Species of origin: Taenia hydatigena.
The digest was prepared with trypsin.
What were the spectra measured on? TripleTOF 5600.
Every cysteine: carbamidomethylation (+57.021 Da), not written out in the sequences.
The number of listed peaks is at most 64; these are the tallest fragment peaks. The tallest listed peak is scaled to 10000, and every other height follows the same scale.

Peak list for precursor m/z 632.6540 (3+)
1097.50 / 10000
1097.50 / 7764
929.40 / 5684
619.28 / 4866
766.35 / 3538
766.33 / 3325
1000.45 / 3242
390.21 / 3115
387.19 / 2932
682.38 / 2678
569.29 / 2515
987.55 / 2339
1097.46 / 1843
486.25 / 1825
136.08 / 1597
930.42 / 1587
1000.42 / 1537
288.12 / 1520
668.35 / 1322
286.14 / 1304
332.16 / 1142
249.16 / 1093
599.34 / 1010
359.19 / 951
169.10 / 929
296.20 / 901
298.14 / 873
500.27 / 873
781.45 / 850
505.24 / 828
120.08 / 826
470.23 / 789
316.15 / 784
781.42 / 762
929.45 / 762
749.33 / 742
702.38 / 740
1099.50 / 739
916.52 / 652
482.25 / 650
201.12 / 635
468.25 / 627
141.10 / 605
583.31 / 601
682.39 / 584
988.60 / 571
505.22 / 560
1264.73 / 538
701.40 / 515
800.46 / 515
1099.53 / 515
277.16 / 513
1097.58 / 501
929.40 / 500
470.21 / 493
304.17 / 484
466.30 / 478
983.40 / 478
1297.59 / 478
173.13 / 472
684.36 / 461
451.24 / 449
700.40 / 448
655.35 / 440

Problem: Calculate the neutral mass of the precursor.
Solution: With 1.00728 as the proton mass, (m/z − 1.00728) × 3 = 1894.940 Da.

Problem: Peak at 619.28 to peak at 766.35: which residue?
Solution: The gap comes to 147.07. The residue that fits is phenylalanine (F), residue mass 147.07.

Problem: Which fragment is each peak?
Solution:
120.08 → imm F
136.08 → imm Y
141.10 → int PA-CO
169.10 → int PA
173.13 → a2
201.12 → b2
286.14 → int DAV
288.12 → int TDA
298.14 → b3-H2O
316.15 → b3
332.16 → int PAY
359.19 → a4
387.19 → b4
390.21 → y3
468.25 → b5-H2O
486.25 → b5
505.24 → y4
599.34 → b6
619.28 → y5
682.38 → b7-H2O
700.40 → b7
749.33 → y6-NH3
766.35 → y6
781.45 → b8-H2O
929.40 → y7
1000.45 → y8
1097.50 → y9
1297.59 → y11

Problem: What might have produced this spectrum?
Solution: VTDAVITVPAYFNDSQR
Probability correct: 99%